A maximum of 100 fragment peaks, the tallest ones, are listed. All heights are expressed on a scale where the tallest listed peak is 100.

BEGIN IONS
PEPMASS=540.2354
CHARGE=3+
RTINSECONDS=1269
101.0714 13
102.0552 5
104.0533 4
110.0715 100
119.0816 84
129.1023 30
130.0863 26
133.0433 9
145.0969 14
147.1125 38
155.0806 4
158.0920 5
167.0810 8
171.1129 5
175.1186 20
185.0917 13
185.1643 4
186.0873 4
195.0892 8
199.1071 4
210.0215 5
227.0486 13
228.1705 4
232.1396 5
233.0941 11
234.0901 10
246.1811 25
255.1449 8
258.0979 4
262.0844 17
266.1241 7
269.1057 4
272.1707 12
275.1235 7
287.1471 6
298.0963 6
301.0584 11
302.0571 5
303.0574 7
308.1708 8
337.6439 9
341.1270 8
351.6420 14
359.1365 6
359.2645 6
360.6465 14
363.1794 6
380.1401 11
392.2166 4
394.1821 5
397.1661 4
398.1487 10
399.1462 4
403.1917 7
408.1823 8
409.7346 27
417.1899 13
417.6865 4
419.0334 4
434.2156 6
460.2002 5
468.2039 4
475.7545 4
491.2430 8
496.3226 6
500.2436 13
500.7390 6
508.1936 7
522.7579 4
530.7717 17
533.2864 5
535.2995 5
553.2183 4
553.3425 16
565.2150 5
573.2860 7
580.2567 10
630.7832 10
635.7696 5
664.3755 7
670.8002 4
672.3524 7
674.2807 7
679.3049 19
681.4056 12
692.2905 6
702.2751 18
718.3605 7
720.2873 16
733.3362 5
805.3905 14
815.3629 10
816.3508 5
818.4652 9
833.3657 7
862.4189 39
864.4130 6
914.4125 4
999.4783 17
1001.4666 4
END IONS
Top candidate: TC[+57.0215]PTC[+57.0215]HGSGQVQMR
Estimated confidence: almost certain, 99%
Chemical formula: C62H103N23O22S3; Theoretical neutral mass: 1617.6810 Da; Precursor mass error: +2.1 ppm; Intensity explained: 33%; Cleavages seen: 10 of 13; Measured neutral mass: 1617.684 Da; Peptide ends: one end was not made by the enzyme
Fragment ions: 101.07 imm(Q) | 104.05 imm(M) | 110.07 imm(H) | 133.04 imm(C(cam)) | 158.09 y1-NH3 | 175.12 y1 | 234.09 a2 | 262.08 b2 | 341.13 b3-H2O | 359.14 b3 | 399.15 int TC[+57.0215]H | 417.19 y3-NH3 | 434.22 y3 | 491.24 y9-H2O^2 | 500.24 y9^2 | 533.29 y4 | 553.22 int PTC[+57.0215]HG | 580.26 y10^2 | 630.78 y11^2 | 670.80 y12-NH3^2 | 679.30 y12^2 | 718.36 y6 | 805.39 y7 | 862.42 y8 | 999.48 y9

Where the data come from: Cleaved with trypsin. Instrument = Q Exactive HF; fragmentation = HCD.